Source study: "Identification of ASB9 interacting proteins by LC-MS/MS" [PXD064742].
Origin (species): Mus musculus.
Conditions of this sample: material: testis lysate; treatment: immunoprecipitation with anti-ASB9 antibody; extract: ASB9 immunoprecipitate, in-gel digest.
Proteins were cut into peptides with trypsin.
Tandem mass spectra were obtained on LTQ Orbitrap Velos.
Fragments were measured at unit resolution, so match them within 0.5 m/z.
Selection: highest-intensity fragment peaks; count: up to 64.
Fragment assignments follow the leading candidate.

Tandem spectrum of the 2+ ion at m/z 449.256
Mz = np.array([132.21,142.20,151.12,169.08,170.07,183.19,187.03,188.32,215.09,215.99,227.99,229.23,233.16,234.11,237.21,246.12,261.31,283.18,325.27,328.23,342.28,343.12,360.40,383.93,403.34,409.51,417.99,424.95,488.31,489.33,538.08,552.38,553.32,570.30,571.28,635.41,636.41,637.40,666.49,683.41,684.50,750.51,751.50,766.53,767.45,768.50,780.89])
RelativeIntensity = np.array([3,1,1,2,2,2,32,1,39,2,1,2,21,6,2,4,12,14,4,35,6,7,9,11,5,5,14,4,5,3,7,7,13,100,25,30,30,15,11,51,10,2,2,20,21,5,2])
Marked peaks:
ion	m/z
y1	132.21
a2	187.03
b2	215.09
y2	229.23
y3-H2O	325.27
b3	328.23
y3	343.12
y5-H2O	552.38
y5-NH3	553.32
y5	570.30
y5 isotope	571.28
y6	683.41
y6 isotope	684.50
b7	766.53
First choice: DVIINNPL
Probability correct: 45%
Alternatives: DVILNNPI, 45%
Mass alone cannot separate the I and L versions.
Observed mass: 896.497 Da